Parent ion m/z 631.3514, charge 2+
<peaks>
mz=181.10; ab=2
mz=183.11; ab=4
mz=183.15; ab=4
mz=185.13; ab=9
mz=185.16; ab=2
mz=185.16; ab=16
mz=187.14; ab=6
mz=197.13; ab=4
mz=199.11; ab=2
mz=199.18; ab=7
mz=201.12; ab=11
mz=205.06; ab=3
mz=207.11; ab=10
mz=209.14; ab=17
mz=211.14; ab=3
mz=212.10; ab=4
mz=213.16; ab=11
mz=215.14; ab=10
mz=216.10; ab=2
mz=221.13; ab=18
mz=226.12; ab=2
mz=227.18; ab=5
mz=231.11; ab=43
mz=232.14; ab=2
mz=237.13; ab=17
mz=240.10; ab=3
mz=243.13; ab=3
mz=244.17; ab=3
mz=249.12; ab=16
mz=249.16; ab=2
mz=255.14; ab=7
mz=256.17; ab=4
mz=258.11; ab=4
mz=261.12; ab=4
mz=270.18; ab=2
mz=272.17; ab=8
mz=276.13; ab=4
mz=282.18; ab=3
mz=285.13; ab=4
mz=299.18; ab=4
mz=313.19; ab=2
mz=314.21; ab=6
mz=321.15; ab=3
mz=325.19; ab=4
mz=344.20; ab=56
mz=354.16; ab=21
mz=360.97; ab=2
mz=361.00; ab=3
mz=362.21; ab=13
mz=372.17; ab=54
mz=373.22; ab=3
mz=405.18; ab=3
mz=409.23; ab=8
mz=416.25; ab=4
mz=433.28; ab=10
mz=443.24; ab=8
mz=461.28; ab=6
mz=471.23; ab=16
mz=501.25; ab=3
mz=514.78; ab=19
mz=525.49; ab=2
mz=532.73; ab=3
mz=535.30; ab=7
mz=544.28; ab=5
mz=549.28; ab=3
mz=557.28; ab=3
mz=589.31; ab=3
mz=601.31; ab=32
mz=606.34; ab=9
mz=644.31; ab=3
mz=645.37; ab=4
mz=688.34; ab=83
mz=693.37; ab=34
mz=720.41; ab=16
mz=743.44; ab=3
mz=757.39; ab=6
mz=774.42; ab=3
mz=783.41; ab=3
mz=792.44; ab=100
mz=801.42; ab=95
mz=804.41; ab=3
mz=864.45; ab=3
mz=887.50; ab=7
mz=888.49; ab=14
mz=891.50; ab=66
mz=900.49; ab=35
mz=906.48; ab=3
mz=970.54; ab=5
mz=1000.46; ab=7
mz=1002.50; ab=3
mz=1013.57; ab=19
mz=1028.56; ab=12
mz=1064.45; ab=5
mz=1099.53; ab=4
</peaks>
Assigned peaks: 272.17 is y2 +PR; 373.22 is y3 +T; 544.28 is y5 +GN; 601.31 is y6 +G; 688.34 is y7 +S; 801.42 is y8 +L; 900.49 is y9 +V; 1013.57 is y10 +L; 249.12 is b2 +FT; 362.21 is b3 +L; 461.28 is b4 +V; 255.14 is y2-NH3; 783.41 is y8-H2O; 231.11 is b2-H2O; 344.20 is b3-H2O; 221.13 is a2; 433.28 is a4; 314.21 is TLV internal
Candidates, best first:
- FTLVLSGGNTPR (prob. 0.99)
Backbone bonds with an ion: 8 of 11; Protein match: 6-phosphogluconolactonase (pgl, Q8KBB8); Protein positions: 37-48; Organism: Chlorobaculum tepidum
Probably mixed in: SFHVVSAGFGVR (2+), giving 372.17 is b3; 471.23 is b4; 535.30 is y5; 606.34 is y6; 693.37 is y7; 792.44 is y8; 891.50 is y9; 1028.56 is y10

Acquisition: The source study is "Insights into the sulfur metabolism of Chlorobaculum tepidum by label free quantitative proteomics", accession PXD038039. The sample originates from Chlorobaculum tepidum TLS. Conditions of this sample: material: whole cell lysate; time: 20 hours post incubation. Protein cleavage by trypsin. Fragmentation by HCD.